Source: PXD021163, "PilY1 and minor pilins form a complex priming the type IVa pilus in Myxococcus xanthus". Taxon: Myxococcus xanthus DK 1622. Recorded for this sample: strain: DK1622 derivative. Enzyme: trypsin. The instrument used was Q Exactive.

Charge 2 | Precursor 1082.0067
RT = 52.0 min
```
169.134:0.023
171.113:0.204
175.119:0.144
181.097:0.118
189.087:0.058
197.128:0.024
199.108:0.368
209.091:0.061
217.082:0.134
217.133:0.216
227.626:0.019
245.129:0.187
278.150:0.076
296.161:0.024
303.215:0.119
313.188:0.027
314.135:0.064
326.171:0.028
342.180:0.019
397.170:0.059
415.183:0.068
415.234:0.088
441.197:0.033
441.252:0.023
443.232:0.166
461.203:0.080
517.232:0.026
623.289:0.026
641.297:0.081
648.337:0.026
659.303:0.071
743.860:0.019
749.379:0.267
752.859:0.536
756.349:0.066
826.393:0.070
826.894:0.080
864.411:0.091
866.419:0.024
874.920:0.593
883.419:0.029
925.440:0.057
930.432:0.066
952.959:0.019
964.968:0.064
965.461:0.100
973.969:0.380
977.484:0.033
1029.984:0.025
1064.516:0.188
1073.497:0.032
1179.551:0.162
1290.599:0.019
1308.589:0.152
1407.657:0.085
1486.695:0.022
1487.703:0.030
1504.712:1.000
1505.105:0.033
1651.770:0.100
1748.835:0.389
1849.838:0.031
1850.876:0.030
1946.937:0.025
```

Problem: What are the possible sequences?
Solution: SEPTPFPVEDSIDTSEEKR, 99%

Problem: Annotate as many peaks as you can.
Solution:
175.119: y1
303.215: y2
648.337: y5
749.379: y6
864.411: y7
977.484: y8
1064.516: y9
1179.551: y10
1308.589: y11
1407.657: y12
1504.712: y13
752.859: y13++
1651.770: y14
826.393: y14++
1748.835: y15
874.920: y15++
925.440: y16++
1946.937: y17
973.969: y17++
217.082: b2
314.135: b3
415.183: b4
659.303: b6
756.349: b7
415.234: y3-NH3
1486.695: y13-H2O
743.860: y13-H2O++
964.968: y17-H2O++
965.461: y17-NH3++
1029.984: y18-NH3++
397.170: b4-H2O
641.297: b6-H2O
189.087: a2
1073.497: p-NH3++
169.134: int(PV-CO)
171.113: int(PT-CO)
181.097: int(PT-H2O)
197.128: int(PV)
199.108: int(PT)
217.133: int(PF-CO)
245.129: int(PF)
278.150: int(PTP-H2O)
296.161: int(PTP)
326.171: int(PVE)
342.180: int(PFP)
441.197: int(PVED)
441.252: int(PFPV)
443.232: int(PTPF)
826.894: y14++ isotope
1487.703: y13-H2O isotope

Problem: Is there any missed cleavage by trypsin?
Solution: Uncut after K18; total 1.

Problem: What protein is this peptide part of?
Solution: Aspartate--tRNA(Asp/Asn) ligase (aspS, Q1D3C3), residues 113 to 131.

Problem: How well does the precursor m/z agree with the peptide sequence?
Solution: The deviation from the calculated m/z of 1082.0080 is -1.2 ppm.

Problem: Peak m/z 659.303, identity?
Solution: It is b6 at m/z 659.303: the first 6 residues (SEPTPF), charge 1+.